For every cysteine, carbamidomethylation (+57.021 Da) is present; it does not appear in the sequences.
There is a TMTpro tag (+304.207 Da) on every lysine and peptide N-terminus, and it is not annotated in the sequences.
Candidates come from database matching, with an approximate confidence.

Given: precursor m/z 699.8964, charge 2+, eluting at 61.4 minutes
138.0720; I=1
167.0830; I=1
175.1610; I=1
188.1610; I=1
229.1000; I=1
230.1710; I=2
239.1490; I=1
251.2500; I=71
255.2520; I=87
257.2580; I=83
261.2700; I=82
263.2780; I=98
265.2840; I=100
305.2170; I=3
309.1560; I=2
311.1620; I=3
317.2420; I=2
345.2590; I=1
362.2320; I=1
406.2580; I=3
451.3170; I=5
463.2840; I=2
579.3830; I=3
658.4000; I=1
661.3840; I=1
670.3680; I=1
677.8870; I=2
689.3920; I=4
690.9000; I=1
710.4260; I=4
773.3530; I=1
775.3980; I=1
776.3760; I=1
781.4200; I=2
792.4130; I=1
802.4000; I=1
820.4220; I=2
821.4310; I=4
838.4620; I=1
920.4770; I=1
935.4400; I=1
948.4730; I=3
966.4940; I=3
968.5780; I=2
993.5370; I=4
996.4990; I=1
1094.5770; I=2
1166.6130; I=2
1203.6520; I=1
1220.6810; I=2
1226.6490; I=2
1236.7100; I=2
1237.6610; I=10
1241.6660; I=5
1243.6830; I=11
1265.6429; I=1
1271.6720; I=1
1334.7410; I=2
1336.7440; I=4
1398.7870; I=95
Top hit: TGPEMQK
Match confidence: 90%
Elemental formula: C48[13C]14H105N11[15N]4O18S; Theoretical neutral mass: 1397.7834 Da; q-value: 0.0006; Precursor neutral mass: 1397.778 Da; Order not fixed by the main ion series: P3-E4
Fragment assignments: 305.2170 -> cleaved tag, 406.2580 -> b1, 451.3170 -> y1, 463.2840 -> b2, 579.3830 -> y2, 661.3840 -> a4, 689.3920 -> b4, 690.9000 -> prec-H2O 2+, 710.4260 -> y3, 802.4000 -> b5-H2O, 820.4220 -> b5, 948.4730 -> b6, 993.5370 -> y6, 1398.7870 -> prec

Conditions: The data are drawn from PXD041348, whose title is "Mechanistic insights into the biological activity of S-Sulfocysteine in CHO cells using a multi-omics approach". The specimen is from Cricetulus griseus. Sample details: run type: fraction series; strain: CHO-K1 GS; material: cells; extract: tryptic peptides, high pH reversed-phase fraction; fraction: fraction 3. Proteolysis was carried out with trypsin. The mass spectrometer was timsTOF Pro.